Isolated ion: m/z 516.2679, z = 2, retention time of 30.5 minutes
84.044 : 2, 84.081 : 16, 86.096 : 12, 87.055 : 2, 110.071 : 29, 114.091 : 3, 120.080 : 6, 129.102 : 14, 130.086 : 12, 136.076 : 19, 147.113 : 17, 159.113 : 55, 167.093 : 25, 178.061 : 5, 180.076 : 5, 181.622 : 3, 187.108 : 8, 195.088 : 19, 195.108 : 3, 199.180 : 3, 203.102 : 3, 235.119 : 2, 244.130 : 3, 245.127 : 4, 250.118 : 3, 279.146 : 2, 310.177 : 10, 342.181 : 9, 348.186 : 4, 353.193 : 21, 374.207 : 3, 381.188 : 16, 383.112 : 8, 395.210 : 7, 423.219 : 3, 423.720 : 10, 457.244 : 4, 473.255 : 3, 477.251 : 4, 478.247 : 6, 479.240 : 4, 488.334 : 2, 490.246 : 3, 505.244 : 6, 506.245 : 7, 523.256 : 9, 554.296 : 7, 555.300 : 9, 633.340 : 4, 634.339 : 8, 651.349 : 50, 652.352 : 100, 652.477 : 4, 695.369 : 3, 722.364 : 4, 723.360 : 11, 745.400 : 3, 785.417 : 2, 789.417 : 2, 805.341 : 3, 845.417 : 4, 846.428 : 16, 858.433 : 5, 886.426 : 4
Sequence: SVGHPPFYK
Reliability: very strong, 99%
Other contenders: none
PTMs: none; Molecular formula: C50H70N12O12; Mass error: -2.3 ppm; Cleavage: one end was not made by the enzyme
Fragment assignments: 84.081 is imm(K-NH3) | 110.071 is imm(H) | 120.080 is imm(F) | 129.102 is y1-H2O | 130.086 is y1-NH3 | 136.076 is imm(Y) | 147.113 is y1 | 159.113 is a2 | 187.108 is b2 | 244.130 is b3 | 279.146 is b6-H2O²⁺ | 310.177 is y2 | 342.181 is internal PPF | 353.193 is a4 | 381.188 is b4 | 423.219 is y7²⁺ | 457.244 is y3 | 479.240 is internal HPPF | 505.244 is internal PPFY | 554.296 is y4 | 651.349 is y5 | 722.364 is b7

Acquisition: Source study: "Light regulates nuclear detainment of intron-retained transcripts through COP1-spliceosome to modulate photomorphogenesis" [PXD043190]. Sample origin: Arabidopsis thaliana. Conditions of this sample: genotype: DCS2 overexpression (YFP tag); treatment: immunoprecipitation bait DCS2 (YFP tag). Digestion of the proteins employed trypsin. Acquired on Orbitrap Fusion with HCD.